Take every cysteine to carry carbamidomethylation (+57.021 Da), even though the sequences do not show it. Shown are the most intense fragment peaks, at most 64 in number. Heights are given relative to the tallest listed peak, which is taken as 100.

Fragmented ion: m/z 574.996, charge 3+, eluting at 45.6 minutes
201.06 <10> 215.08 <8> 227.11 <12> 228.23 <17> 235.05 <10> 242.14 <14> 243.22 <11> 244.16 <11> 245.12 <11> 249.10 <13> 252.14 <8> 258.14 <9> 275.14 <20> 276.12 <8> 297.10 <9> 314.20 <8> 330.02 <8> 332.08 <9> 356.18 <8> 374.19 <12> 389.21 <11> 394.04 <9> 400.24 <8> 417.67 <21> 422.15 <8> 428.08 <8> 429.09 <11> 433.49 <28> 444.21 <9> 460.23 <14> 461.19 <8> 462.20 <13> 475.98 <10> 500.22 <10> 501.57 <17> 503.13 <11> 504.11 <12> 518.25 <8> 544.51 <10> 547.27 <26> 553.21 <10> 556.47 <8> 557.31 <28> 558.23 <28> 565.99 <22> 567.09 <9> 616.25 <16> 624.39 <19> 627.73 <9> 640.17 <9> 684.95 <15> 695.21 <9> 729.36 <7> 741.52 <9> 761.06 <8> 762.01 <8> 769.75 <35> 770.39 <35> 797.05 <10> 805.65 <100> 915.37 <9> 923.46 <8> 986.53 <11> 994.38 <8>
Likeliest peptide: IAGINHMAWLLEVKK (0.99)
Elemental formula: C80H131N21O19S | Share of listed intensity explained: 33% | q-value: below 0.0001 | Protein: Alpha-galactosidase (melA, O34645) | Position in protein: 194-208 | Organism: Bacillus subtilis | Precursor neutral mass: 1721.966 Da
Peak identities:
  242.14 b3
  252.14 y4++
  258.14 y2-NH3
  275.14 y2
  356.18 y3-H2O
  374.19 y3
  503.13 y4
  616.25 y5
  627.73 y10++
  684.95 y11++
  729.36 y6
  741.52 y12++
  761.06 y13-H2O++
  769.75 y13++
  805.65 y14++
  986.53 y8
  994.38 b9

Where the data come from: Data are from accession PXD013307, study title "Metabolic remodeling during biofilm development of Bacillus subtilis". The biological source of the sample is Bacillus subtilis subsp. subtilis NCIB 3610 = ATCC 6051 = DSM 10. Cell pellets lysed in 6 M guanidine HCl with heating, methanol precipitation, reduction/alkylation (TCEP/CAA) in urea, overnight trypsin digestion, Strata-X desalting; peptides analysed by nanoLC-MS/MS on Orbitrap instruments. Sample conditions: strain: NCIB 3610; material: pellicle biofilm cells; time: 28 h. Digested with trypsin. Fragmented by HCD. Low-resolution MS/MS; allow 0.5 m/z on fragment masses.